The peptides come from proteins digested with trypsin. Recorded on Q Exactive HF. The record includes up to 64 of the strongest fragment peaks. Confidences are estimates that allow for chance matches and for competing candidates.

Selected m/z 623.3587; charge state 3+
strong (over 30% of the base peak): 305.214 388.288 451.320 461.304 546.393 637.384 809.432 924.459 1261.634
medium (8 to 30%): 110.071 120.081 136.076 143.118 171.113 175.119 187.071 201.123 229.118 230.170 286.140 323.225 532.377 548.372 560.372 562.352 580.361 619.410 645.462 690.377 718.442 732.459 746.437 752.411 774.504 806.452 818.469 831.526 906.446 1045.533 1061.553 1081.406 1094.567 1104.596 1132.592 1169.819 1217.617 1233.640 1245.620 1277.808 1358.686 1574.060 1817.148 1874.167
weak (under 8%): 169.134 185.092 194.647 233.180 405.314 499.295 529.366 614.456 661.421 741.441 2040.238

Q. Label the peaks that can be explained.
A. 451.320 (y_1 +K[TMTpro]), 580.361 (y_2 +E), 637.384 (y_3 +G), 752.411 (y_4 +D), 809.432 (y_5 +G), 924.459 (y_6 +D), 1094.567 (y_8 +GL), 546.393 (b_2 +LK[TMTpro]), 645.462 (b_3 +V), 774.504 (b_4 +E), 831.526 (b_5 +G), 562.352 (y_2-18), 906.446 (y_6-18), 529.366 (b_2-17), 286.140 (internal VEG), 661.421 (internal K[TMTpro]VE), 718.442 (internal K[TMTpro]VEG), 305.214 (cleaved tag)

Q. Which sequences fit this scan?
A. LK[TMTpro]VEGLDGDGEK[TMTpro]
Confidence: near certain, 99%

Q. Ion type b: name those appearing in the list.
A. b2, b3, b4 and b5.

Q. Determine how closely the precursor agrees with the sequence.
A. Calculation gives m/z 623.3589, hence an error of -0.3 ppm.